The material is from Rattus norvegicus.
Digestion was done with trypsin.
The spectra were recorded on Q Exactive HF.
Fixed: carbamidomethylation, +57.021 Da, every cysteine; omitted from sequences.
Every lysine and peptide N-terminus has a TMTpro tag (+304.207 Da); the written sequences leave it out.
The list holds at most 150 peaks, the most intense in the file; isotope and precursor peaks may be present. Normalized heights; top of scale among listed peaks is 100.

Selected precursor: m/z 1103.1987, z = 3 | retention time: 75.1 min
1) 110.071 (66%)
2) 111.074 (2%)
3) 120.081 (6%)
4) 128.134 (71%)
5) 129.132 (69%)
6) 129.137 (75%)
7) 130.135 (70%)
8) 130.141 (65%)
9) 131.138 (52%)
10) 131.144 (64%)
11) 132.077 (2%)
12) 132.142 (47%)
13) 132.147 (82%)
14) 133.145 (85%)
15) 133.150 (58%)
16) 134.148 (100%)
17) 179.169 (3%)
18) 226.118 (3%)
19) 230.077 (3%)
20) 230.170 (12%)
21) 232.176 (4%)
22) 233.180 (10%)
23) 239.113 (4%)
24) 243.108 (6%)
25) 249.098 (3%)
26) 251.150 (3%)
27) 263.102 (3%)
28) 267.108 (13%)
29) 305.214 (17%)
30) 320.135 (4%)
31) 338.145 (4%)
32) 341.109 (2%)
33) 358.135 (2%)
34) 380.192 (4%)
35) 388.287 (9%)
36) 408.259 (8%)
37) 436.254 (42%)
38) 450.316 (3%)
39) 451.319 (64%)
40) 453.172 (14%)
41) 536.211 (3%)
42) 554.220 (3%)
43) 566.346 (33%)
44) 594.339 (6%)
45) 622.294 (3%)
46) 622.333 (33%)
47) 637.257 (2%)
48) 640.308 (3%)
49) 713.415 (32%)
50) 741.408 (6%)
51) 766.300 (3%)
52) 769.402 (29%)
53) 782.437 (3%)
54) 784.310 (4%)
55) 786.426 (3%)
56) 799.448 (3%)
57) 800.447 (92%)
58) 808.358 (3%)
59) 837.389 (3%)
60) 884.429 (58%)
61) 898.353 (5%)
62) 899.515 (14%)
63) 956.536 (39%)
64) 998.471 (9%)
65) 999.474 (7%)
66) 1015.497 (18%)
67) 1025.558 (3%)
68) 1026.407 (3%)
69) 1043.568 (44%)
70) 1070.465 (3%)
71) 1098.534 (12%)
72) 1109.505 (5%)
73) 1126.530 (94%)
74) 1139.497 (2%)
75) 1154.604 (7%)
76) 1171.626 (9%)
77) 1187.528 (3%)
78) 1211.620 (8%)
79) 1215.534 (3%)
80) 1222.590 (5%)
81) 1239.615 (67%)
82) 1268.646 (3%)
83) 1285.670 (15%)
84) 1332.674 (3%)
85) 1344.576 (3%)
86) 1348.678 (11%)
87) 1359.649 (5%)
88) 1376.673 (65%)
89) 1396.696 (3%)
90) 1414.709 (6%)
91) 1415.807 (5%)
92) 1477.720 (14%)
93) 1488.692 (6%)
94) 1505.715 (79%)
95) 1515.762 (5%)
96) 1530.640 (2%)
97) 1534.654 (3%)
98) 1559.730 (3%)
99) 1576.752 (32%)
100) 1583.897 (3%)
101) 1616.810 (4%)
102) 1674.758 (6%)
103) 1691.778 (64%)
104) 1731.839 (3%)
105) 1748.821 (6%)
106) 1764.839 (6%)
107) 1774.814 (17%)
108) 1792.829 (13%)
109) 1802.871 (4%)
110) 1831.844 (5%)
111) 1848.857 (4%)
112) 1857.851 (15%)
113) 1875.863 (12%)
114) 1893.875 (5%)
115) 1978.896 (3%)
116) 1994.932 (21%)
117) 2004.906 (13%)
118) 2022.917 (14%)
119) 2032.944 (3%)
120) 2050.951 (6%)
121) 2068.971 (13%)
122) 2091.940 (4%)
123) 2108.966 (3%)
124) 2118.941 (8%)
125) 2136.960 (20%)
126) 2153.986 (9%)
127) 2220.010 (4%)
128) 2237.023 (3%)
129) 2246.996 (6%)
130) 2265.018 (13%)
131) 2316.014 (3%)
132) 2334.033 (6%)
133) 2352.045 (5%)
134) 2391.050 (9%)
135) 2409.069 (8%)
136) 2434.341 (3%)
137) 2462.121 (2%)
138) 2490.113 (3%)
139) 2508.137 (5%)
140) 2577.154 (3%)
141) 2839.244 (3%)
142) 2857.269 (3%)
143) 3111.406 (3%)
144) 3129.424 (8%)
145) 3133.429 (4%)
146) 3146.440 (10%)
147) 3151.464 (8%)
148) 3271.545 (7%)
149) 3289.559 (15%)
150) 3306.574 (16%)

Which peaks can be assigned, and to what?
451.319,y1
566.346,y2
713.415,y3
800.447,y4
899.515,y5
956.536,y6
1043.568,y7
1171.626,y8
1285.670,y9
1414.709,y10
1515.762,y11
1616.810,y12
1731.839,y13
1802.871,y14
2068.971,y16
436.254,b1
622.333,b2
769.402,b3
884.429,b4
998.471,b5
1126.530,b6
1239.615,b7
1376.673,b8
1505.715,b9
1576.752,b10
1691.778,b11
1792.829,b12
1893.875,b13
2022.917,b14
2136.960,b15
2265.018,b16
2352.045,b17
2409.069,b18
2508.137,b19
2857.269,b22
782.437,y4-H2O
1025.558,y7-H2O
1154.604,y8-NH3
1268.646,y9-NH3
1396.696,y10-H2O
2050.951,y16-H2O
1109.505,b6-NH3
1222.590,b7-NH3
1359.649,b8-NH3
1488.692,b9-NH3
1559.730,b10-NH3
1674.758,b11-NH3
837.389,b11-H2O(2+)
1774.814,b12-H2O
1875.863,b13-H2O
2004.906,b14-H2O
2118.941,b15-H2O
2246.996,b16-H2O
2334.033,b17-H2O
2391.050,b18-H2O
2490.113,b19-H2O
2577.154,b20-H2O
2839.244,b22-H2O
408.259,a1
594.339,a2
741.408,a3
1098.534,a6
1211.620,a7
1348.678,a8
1477.720,a9
1764.839,a12
1994.932,a14
2108.966,a15
2237.023,a16
230.077,int. DN
239.113,int. HE-CO
243.108,int. NQ
249.098,int. HE-H2O
251.150,int. IH
263.102,int. FD
267.108,int. HE
320.135,int. HEA-H2O
338.145,int. HEA
358.135,int. DNQ
380.192,int. IHE
453.172,int. HEAD
110.071,imm. H
120.081,imm. F
305.214,tag ion
128.134,reporter
129.132,reporter
129.137,reporter
130.135,reporter
130.141,reporter
131.138,reporter
131.144,reporter
132.142,reporter
132.147,reporter
133.145,reporter
133.150,reporter
134.148,reporter
111.074,imm. H 13C
999.474,b5 13C

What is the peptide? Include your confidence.
#1 MWFDNQIHEADTTENQSGVSFDK: 0.99

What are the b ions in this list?
b1, b2, b3, b4, b5, b6, b7, b8, b9, b10, b11, b12, b13, b14, b15, b16, b17, b18, b19 and b22.